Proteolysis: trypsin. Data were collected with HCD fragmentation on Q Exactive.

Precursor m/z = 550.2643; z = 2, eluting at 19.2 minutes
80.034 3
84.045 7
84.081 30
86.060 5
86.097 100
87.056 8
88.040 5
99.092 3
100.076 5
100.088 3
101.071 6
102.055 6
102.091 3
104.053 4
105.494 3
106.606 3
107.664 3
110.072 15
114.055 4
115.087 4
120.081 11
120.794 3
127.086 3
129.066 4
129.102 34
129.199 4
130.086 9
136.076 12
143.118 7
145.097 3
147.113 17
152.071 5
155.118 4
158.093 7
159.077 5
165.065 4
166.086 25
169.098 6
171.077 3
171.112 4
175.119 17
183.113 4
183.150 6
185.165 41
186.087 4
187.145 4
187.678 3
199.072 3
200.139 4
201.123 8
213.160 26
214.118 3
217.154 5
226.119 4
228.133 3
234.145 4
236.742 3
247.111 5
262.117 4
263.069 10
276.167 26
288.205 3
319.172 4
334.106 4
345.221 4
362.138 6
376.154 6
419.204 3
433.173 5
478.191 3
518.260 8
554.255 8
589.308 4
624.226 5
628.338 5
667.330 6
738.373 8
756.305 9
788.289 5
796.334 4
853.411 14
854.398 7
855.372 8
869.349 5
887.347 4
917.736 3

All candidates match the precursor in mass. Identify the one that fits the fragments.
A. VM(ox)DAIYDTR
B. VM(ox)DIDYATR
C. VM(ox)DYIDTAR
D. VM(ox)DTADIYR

Answer: A
Matching b and y ions: 9 for A, 6 for B, 5 for C and 6 for D.

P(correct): 90%
What each peak is: [(86.097, "Imm-L/I"), (88.040, "Imm-D"), (104.053, "Imm-M"), (136.076, "Imm-Y"), (158.093, "y1-NH3"), (175.119, "y1"), (183.113, "b2-CH4SO"), (247.111, "b2"), (276.167, "y2"), (334.106, "M(ox)DA internal"), (362.138, "b3"), (433.173, "b4"), (518.260, "precursor-CH4SO++"), (554.255, "y4"), (667.330, "y5"), (738.373, "y6"), (853.411, "y7")]